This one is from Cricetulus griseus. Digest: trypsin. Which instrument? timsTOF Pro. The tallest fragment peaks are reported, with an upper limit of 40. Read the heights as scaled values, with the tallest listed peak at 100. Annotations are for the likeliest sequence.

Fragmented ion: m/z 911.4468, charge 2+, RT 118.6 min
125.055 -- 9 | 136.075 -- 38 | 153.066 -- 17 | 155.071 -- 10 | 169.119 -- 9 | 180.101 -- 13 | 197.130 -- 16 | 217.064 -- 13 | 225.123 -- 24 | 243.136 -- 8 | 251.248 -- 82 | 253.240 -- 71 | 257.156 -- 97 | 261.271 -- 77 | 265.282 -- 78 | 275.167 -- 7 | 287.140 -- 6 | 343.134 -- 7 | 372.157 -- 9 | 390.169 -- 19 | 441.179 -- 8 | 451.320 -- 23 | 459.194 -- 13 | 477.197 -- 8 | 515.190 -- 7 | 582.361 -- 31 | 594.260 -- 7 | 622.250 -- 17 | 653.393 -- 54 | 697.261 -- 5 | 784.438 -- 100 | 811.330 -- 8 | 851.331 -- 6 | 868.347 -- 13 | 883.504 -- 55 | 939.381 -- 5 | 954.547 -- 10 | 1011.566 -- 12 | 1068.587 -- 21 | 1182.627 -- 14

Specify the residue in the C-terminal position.
Lysine [K].

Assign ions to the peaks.
451.320	y1 +K[+304.2071]
582.361	y2 +M
653.393	y3 +A
784.438	y4 +M
883.504	y5 +V
954.547	y6 +A
1011.566	y7 +G
1068.587	y8 +G
1182.627	y9 +N
243.136	b2 +[+42.0106]-SI
390.169	b3 +M[+15.9949]
477.197	b4 +S
811.330	b7 +YNG
868.347	b8 +G
939.381	b9 +A
225.123	b2-H2O
372.157	b3-H2O
459.194	b4-H2O
622.250	b5-H2O
851.331	b8-NH3
136.075	immonium Y

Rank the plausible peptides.
[+42.0106]-SIM[+15.9949]SYNGGAVMAMK[+304.2071]
Probability correct: 99%

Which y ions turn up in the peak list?
y1, y2, y3, y4, y5, y6, y7, y8 and y9.